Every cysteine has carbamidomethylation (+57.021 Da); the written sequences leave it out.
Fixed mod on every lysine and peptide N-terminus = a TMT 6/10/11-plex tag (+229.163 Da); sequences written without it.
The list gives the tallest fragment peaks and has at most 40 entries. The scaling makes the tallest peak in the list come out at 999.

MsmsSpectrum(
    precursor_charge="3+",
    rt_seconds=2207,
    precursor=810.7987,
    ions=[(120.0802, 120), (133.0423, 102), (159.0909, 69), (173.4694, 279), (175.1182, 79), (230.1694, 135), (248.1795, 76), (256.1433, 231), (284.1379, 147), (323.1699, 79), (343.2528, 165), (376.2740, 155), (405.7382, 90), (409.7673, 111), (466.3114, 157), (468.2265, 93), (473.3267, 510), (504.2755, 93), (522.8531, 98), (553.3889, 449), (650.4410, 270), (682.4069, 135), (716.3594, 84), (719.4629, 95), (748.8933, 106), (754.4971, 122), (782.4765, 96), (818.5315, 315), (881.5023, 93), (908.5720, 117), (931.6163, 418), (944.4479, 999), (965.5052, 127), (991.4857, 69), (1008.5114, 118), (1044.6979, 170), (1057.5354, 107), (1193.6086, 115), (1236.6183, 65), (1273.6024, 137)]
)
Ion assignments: 175.1182 [y1] | 504.2755 [y4] | 716.3594 [y6] | 944.4479 [y8] | 1057.5354 [y9] | 1273.6024 [y11] | 553.3889 [b3] | 650.4410 [b4] | 818.5315 [b6] | 931.6163 [b7] | 1044.6979 [b8] | 230.1694 [whole tag]
Peptide call: PLIPPALLISEIPMPDESLR
Match confidence: confident, 98%
Other contenders: n/a
PTMs: only the fixed ones; Error: -2.6 ppm; Explained intensity: 47%; Cleavages seen: 11 of 19

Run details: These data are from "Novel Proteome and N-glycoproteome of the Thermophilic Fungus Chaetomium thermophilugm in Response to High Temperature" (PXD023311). Species sampled: Thermochaetoides thermophila. Digestion was done with trypsin. Fragmentation: HCD; instrument: Q Exactive Plus.